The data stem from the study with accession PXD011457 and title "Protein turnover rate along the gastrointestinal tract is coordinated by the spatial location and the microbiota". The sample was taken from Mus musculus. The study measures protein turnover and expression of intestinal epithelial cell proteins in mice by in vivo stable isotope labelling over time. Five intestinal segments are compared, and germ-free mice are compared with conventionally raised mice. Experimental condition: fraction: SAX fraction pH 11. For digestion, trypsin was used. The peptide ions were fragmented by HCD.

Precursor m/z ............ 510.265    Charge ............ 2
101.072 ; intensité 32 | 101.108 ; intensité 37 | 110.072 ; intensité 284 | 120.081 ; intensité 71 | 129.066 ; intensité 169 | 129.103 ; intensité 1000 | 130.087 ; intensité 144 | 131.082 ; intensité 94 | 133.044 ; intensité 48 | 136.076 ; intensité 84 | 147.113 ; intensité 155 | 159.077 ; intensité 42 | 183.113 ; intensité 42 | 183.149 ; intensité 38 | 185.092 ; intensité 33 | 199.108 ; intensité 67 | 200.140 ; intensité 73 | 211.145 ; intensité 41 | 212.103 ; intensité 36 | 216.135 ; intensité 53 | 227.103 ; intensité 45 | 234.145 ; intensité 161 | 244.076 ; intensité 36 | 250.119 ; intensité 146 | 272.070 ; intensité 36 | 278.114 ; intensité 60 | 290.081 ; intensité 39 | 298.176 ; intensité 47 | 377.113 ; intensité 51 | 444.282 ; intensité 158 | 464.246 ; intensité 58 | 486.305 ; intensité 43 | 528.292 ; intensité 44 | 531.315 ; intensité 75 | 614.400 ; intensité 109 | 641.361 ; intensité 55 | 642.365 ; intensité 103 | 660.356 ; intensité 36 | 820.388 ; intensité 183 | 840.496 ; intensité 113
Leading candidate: AKC(+57.02)ESPLSK
Probability correct: 99%
Calculated mass: 1018.5117 Da
Share of listed intensity explained: 55%
Bond coverage: 6 of 8
Protein's organism: Mus musculus
Fragment matches:
101.072 ; intensité 32 [?] | 101.108 ; intensité 37 [K immonium] | 110.072 ; intensité 284 [?] | 120.081 ; intensité 71 [?] | 129.066 ; intensité 169 [?] | 129.103 ; intensité 1000 [y1-H2O] | 130.087 ; intensité 144 [y1-NH3] | 131.082 ; intensité 94 [?] | 133.044 ; intensité 48 [C(cam) immonium] | 136.076 ; intensité 84 [?] | 147.113 ; intensité 155 [y1] | 159.077 ; intensité 42 [?] | 183.113 ; intensité 42 [b2-NH3] | 183.149 ; intensité 38 [?] | 185.092 ; intensité 33 [?] | 199.108 ; intensité 67 [?] | 200.140 ; intensité 73 [b2] | 211.145 ; intensité 41 [?] | 212.103 ; intensité 36 [?] | 216.135 ; intensité 53 [y2-H2O] | 227.103 ; intensité 45 [?] | 234.145 ; intensité 161 [y2] | 244.076 ; intensité 36 [?] | 250.119 ; intensité 146 [?] | 272.070 ; intensité 36 [?] | 278.114 ; intensité 60 [?] | 290.081 ; intensité 39 [?] | 298.176 ; intensité 47 [int(SPL)] | 377.113 ; intensité 51 [int(C(+57.02)ES)] | 444.282 ; intensité 158 [y4] | 464.246 ; intensité 58 [?] | 486.305 ; intensité 43 [?] | 528.292 ; intensité 44 [?] | 531.315 ; intensité 75 [y5] | 614.400 ; intensité 109 [?] | 641.361 ; intensité 55 [?] | 642.365 ; intensité 103 [?] | 660.356 ; intensité 36 [y6] | 820.388 ; intensité 183 [y7] | 840.496 ; intensité 113 [?]